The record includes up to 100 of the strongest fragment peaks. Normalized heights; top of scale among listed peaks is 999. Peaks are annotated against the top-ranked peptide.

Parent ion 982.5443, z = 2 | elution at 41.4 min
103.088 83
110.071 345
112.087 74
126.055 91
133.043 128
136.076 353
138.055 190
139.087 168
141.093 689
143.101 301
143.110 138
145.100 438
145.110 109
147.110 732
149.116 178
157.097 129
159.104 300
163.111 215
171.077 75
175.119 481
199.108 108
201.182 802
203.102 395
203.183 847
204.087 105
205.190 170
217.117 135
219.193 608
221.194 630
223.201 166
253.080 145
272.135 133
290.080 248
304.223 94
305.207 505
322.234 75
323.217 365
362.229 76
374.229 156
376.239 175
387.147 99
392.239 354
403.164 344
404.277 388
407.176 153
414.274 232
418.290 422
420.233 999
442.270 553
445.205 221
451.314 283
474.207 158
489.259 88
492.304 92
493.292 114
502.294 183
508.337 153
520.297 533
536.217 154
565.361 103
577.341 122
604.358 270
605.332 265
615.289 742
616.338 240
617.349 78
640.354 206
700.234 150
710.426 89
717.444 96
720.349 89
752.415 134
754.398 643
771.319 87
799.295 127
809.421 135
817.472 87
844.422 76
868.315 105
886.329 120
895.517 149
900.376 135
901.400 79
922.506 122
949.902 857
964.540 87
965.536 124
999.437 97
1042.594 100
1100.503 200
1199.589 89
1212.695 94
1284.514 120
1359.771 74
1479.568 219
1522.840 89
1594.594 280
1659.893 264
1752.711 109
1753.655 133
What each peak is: 451.31 = y1+, 508.34 = y2+, 710.43 = y4+, 895.52 = y6+, 1042.59 = y7+, 1212.70 = y9+, 1359.77 = y10+, 1522.84 = y11+, 442.27 = b1+, 605.33 = b2+, 752.42 = b3+, 809.42 = b4+, 922.51 = b5+, 414.27 = a1+, 577.34 = a2+, 110.07 = immonium H, 136.08 = immonium Y
Best match: [iTRAQ8plex]-HYFGLFGQTTGK[iTRAQ8plex], good, 90%
Modified residues: an iTRAQ 8-plex tag on the N-terminus and an iTRAQ 8-plex tag on K12 | Formula: C78[13C]14H138N22[15N]2O23 | Precursor error: -1.9 ppm | Backbone bonds with an ion: 9 of 11 | Observed mass: 1963.074 Da

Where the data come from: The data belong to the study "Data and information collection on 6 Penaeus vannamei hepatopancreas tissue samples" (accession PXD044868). The material is from Penaeus vannamei. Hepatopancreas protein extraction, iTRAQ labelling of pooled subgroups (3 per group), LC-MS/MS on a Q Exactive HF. Protein digestion was performed with trypsin. Tandem mass spectra were obtained on Q Exactive HF.